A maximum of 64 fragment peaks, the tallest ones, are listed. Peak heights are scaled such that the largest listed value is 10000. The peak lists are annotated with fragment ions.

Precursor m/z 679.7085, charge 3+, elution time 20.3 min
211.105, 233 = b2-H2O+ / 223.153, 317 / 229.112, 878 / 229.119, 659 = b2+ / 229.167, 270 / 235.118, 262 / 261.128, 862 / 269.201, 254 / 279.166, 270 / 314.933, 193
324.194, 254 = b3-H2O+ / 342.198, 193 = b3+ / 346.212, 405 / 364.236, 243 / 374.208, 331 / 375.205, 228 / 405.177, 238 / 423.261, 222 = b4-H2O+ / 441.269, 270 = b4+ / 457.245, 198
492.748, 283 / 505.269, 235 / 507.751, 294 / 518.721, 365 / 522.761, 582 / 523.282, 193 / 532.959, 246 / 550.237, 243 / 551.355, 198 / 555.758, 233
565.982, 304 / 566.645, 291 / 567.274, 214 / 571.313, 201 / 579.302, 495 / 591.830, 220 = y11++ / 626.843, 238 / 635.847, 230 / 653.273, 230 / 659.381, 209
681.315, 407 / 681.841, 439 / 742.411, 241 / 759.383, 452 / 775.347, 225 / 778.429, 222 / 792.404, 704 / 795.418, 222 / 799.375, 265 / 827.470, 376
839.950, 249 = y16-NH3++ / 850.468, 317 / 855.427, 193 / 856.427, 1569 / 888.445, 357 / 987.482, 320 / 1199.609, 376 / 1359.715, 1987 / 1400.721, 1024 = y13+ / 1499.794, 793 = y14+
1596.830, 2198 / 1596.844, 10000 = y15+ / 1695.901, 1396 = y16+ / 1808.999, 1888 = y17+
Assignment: EVIVPVMSGLRPPDTTAVR, 90%
Modifications: none
Matched intensity: 45%
Bonds covered: 6 of 18
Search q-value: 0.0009
Species: Akkermansia muciniphila
Neutral mass: 2036.104 Da
Order taken from the database: E1-V2, M7-S8, G9-R19

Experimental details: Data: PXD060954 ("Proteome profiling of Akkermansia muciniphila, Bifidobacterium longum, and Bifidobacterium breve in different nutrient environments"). Organism: Akkermansia muciniphila ATCC BAA-835. The sample: strain: ATCC BAA-835; treatment: monoculture; medium: BHI base medium; material: cell pellet; time: 24 h. Enzymatic digestion was performed using trypsin. Data were collected on timsTOF Pro.